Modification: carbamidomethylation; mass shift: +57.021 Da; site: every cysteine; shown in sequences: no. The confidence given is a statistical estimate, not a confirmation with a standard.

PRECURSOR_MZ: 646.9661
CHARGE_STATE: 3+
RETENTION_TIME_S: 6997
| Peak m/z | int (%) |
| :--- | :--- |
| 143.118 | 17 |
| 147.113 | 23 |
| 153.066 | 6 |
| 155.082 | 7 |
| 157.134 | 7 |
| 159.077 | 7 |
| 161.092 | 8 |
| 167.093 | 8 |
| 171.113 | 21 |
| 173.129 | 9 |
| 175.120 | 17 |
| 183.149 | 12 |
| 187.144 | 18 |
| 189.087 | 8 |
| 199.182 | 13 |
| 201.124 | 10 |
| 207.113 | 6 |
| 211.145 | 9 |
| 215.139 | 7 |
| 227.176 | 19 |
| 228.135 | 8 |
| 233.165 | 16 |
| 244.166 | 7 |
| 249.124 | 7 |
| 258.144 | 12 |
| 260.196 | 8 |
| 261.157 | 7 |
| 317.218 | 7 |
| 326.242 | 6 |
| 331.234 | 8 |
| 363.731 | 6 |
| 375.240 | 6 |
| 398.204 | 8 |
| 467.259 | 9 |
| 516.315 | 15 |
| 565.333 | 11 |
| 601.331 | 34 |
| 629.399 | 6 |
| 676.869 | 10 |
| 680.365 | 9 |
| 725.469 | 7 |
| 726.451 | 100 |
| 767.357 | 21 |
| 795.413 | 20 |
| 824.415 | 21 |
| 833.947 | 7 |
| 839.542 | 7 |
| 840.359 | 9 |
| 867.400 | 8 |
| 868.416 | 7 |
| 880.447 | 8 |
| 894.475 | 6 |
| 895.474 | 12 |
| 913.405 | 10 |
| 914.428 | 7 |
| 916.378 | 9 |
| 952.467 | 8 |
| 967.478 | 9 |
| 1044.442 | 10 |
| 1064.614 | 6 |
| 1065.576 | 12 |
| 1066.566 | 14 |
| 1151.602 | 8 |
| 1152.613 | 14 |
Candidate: LGSFCLSEAGAGSDSFALK + a sodium ion in place of a proton (+21.982 Da) (site open)
Certainty: 0.90
Lower-ranked matches: none
Protein: Short/branched chain specific acyl-CoA dehydrogenase, mitochondrial (Acadsb, P70584)
Measured neutral mass: 1937.876 Da
Assigned peaks:
- 143.12: a2
- 147.11: y1
- 171.11: b2
- 258.14: b3
- 260.20: y2
- 331.23: y3
- 565.33: y5
- 680.37: y6
- 824.42: y8
- 913.41: y18²⁺
- 916.38: b8
- 952.47: y10
- 1044.44: b10

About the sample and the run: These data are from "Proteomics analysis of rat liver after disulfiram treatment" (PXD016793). The sample under study is from Rattus norvegicus. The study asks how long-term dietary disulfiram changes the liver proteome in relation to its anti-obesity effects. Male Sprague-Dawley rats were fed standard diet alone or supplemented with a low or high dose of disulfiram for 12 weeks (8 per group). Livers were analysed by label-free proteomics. Recorded for this sample: strain: Sprague-Dawley; material: liver; treatment: none (standard diet alone); dose: 0 mg/kg body weight; medium: standard diet; time: 12 weeks. Enzyme: trypsin. Mass spectrometer Q Exactive, fragmentation HCD.